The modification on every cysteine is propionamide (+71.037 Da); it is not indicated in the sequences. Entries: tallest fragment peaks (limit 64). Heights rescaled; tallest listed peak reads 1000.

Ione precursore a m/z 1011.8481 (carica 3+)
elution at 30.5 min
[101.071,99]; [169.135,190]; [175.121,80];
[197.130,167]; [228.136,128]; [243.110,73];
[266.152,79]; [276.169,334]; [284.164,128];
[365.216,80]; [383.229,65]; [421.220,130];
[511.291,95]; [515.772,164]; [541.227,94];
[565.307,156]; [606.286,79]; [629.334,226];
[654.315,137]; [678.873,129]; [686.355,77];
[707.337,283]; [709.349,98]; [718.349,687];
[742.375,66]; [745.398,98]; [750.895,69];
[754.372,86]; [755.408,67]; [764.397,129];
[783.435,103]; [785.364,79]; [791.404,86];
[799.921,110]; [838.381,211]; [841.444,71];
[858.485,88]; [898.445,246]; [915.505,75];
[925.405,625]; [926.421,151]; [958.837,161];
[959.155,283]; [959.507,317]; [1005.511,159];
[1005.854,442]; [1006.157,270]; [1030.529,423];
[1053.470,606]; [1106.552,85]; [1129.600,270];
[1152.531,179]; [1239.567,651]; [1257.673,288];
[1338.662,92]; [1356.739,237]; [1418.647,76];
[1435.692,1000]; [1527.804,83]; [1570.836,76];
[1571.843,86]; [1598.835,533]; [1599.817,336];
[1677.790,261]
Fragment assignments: 175.12 is y1+, 276.17 is y2+, 606.29 is y5+, 707.34 is y6+, 838.38 is y7+, 925.41 is y8+, 1053.47 is y9+, 1152.53 is y10+, 1239.57 is y11+, 1435.69 is y13+, 718.35 is y13++, 1677.79 is y17+, 421.22 is b3+, 745.40 is b6+, 858.49 is b7+, 915.51 is b8+, 1030.53 is b9+, 515.77 is b9++, 1129.60 is b10+, 565.31 is b10++, 1257.67 is b11+, 629.33 is b11++, 1356.74 is b12+, 678.87 is b12++, 1527.80 is b15+, 764.40 is b15++, 1598.84 is b16+, 799.92 is b16++, 1418.65 is y13-NH3+, 709.35 is y13-H2O++, 841.44 is b7-NH3+, 755.41 is b15-H2O++, 791.40 is b16-NH3++, 1570.84 is a16+, 1005.85 is precursor-H2O+++, 1006.16 is precursor-NH3+++, 169.14 is internal PV-CO, 197.13 is internal PV, 228.14 is internal IN, 243.11 is internal GGGA, 266.15 is internal PVS-H2O, 284.16 is internal PVS, 383.23 is internal PVSV, 511.29 is internal PVSVQ, 101.07 is Imm-Q, 1571.84 is a16+ isotope
Candidate: YTRPINLGDVQVGGGAPVSVQSMTNTDTR
Probability: 0.99
Error: +7.9 ppm
Matched intensity: 80%
Source protein: 4-hydroxy-3-methylbut-2-en-1-yl diphosphate synthase (flavodoxin) (ispG, A0A1M6B485)
Observed mass: 3032.522 Da

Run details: The sample derives from Desulfofundulus sp. TPOSR. Sample conditions: strain: TPOSR (DSM 110707); genome: GCF_011393055.1; material: cells; treatment: lactate (20 mM) as electron donor; time: mid-exponential phase. Cleavage enzyme: trypsin. Fragmentation: HCD; instrument: Orbitrap Exploris 480.